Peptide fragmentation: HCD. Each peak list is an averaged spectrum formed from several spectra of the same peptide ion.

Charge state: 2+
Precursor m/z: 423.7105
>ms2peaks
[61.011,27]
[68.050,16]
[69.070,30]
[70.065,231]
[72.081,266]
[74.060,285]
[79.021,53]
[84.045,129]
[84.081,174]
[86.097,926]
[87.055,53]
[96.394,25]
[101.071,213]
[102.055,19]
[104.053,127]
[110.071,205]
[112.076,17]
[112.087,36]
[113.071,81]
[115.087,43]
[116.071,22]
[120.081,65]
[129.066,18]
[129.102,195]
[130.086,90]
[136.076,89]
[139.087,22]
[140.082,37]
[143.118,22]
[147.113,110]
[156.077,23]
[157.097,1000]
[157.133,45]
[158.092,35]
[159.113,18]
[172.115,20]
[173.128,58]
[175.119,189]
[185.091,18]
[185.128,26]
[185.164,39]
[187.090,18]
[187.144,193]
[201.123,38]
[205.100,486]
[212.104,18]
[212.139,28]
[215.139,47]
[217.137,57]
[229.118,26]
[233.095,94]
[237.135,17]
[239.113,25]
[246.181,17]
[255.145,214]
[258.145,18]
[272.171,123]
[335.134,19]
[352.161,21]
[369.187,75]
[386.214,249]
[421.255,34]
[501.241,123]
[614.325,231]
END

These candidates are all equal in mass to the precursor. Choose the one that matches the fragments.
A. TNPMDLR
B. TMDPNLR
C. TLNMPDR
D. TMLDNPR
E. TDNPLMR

Answer: D (TMLDNPR).

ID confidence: 99%
Fragment assignments:
70.065: Imm-P
74.060: a1+
86.097: Imm-L/I
87.055: Imm-N
104.053: Imm-M
112.087: Imm-R-NH3
158.092: y1-NH3+
175.119: y1+
201.123: internal-LD-CO
205.100: a2+
212.104: internal-NP
229.118: internal-LD
233.095: b2+
255.145: y2-NH3+
272.171: y2+
369.187: y3-NH3+
386.214: y3+
501.241: y4+
614.325: y5+